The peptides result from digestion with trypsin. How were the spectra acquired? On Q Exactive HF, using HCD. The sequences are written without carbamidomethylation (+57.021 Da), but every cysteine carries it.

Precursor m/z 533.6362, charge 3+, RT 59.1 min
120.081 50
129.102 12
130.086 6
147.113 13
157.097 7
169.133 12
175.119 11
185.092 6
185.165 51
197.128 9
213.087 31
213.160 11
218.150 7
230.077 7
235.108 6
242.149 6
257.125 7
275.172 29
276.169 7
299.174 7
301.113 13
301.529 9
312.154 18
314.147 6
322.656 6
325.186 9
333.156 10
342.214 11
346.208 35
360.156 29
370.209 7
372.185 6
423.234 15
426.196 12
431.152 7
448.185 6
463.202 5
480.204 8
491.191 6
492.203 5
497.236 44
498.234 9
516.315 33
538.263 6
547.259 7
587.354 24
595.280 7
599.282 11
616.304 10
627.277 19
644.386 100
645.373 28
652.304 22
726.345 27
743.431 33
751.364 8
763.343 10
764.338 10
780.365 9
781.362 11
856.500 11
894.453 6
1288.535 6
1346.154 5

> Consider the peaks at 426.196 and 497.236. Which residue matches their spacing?
Gap of 71.040 observed, consistent with residue mass 71.037 for alanine (A).

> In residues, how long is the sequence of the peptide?
Peptide length = 17 residues.

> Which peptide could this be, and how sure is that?
PVDNAFVIVGAGLAGAK - very strong

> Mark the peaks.
- 120.081: imm(F)
- 129.102: y1-18
- 130.086: y1-17
- 147.113: y1
- 157.097: int(VG)
- 169.133: a2
- 197.128: b2
- 218.150: y2
- 230.077: int(DN)
- 242.149: int(AGL)
- 275.172: y3
- 299.174: int(GAGL)
- 301.113: int(DNA)
- 312.154: b3
- 333.156: int(NAF)
- 346.208: y4
- 426.196: b4
- 448.185: int(DNAF)
- 480.204: b5-17
- 497.236: b5
- 516.315: y6
- 587.354: y7
- 627.277: b6-17
- 726.345: b7-17
- 743.431: y9
Another precursor seems to contribute: VIPDFMLQGGDFTR/3 at m/z 532.60, with y1 175.119, b2 213.160, y2 276.169, y3 423.234, y4 538.263, y5 595.280, y6 652.304, y7 780.365